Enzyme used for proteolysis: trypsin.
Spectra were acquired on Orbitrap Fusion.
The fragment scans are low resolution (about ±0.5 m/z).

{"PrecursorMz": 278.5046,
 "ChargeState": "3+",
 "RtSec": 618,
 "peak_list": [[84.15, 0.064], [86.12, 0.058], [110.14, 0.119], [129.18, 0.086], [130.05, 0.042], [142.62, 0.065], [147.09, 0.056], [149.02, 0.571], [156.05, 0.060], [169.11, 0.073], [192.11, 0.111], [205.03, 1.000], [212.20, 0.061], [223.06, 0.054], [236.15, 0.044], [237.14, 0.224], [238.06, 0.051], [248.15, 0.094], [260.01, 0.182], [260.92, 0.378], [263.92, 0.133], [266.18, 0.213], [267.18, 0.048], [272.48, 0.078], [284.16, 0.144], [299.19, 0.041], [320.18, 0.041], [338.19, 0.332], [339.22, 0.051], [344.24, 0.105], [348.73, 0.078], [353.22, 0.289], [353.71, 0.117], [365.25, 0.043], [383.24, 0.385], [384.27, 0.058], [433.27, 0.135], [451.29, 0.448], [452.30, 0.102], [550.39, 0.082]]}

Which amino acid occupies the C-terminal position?
K, that is, lysine.

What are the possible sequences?
HVTLVHK (99%)

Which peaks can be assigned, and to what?
147.09: y1+
284.16: y2+
142.62: y2++
383.24: y3+
192.11: y3++
299.19: y5++
348.73: y6++
237.14: b2+
338.19: b3+
451.29: b4+
550.39: b5+
344.24: b6++
129.18: y1-H2O+
266.18: y2-H2O+
365.25: y3-H2O+
320.18: b3-H2O+
433.27: b4-H2O+
86.12: Imm-L/I
384.27: y3+ 13C
452.30: b4+ 13C

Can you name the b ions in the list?
b2, b3, b4, b5 and b6.

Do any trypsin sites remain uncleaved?
There are none.

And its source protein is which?
3-isopropylmalate dehydrogenase (leuB, B7GUI8, Bifidobacterium longum), residues 179 to 185.